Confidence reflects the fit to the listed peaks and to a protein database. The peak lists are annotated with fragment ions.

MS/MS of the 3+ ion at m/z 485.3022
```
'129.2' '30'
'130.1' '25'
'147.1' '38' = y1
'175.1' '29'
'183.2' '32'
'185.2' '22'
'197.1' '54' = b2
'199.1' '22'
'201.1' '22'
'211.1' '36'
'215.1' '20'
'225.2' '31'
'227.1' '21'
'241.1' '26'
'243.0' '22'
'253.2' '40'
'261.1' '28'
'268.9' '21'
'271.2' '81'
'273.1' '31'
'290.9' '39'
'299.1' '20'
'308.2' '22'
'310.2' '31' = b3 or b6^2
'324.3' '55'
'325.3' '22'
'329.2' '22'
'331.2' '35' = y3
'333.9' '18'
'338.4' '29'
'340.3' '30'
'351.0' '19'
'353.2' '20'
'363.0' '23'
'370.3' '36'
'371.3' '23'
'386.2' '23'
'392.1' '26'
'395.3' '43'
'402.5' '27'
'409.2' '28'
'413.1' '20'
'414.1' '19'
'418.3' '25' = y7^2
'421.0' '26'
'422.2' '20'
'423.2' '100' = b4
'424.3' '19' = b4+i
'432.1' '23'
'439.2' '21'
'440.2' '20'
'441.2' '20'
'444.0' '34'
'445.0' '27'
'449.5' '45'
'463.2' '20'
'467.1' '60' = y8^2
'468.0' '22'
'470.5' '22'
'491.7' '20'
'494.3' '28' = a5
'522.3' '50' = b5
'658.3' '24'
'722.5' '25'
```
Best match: VPIIVPIM[Oxidation]MLAIK [0.55] or VPIIVPIMM[Oxidation]LAIK [0.40]
From protein: AP-3 complex subunit beta-2 (Ap3b2, Q9JME5)
Location: 139-151
Species: Mus musculus
Observed mass: 1452.885 Da

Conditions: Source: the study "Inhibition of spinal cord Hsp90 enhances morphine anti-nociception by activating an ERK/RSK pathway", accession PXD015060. Source organism: Mus musculus. Recorded for this sample: material: spinal cord lysate; extract: SDS-PAGE gel slice, in-gel trypsin digest. MS used: Orbitrap Fusion Lumos. Fragment m/z values are accurate only to about 0.5.